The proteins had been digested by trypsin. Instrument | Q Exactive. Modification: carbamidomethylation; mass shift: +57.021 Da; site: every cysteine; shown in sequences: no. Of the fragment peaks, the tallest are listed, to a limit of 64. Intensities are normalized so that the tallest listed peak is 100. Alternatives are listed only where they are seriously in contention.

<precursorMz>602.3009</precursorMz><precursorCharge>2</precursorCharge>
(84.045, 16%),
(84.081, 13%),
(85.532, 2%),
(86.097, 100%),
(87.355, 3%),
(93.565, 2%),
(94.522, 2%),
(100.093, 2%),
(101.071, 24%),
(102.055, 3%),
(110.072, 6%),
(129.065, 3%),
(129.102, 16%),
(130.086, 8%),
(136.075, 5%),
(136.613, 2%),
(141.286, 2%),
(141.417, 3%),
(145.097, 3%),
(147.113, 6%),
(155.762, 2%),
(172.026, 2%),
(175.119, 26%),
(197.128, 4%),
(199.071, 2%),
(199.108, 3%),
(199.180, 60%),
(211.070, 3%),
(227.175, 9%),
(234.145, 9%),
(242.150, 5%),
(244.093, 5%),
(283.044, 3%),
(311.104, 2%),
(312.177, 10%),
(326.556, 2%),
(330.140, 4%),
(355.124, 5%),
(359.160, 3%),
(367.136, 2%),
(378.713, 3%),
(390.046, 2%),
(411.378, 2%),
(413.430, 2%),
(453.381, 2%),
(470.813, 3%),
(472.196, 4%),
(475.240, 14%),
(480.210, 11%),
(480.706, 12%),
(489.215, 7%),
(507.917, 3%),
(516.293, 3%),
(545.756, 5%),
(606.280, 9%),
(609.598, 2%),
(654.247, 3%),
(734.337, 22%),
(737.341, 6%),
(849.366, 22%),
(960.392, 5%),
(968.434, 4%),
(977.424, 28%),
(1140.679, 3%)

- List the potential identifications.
  IIQDQMYHR (confidence 99%)

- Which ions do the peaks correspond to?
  {"imm. Q-NH3": 84.045, "imm. L/I": 86.097, "imm. Q": 101.071, "imm. H": 110.072, "imm. Y": 136.075, "y1": 175.119, "a2": 199.180, "b2": 227.175, "internal IQ": 242.150, "internal QD": 244.093, "y2": 312.177, "y5-NH3²⁺": 359.160, "y3": 475.240, "y7-H2O²⁺": 480.210, "y7-NH3²⁺": 480.706, "y7²⁺": 489.215, "y8²⁺": 545.756, "y4": 606.280, "y5": 734.337, "y6": 849.366, "y7-NH3": 960.392, "y7": 977.424}

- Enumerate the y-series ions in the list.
  y1, y2, y3, y4, y5, y6, y7 and y8.

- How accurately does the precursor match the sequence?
  Against the calculated m/z of 602.3006, the error is +0.5 ppm.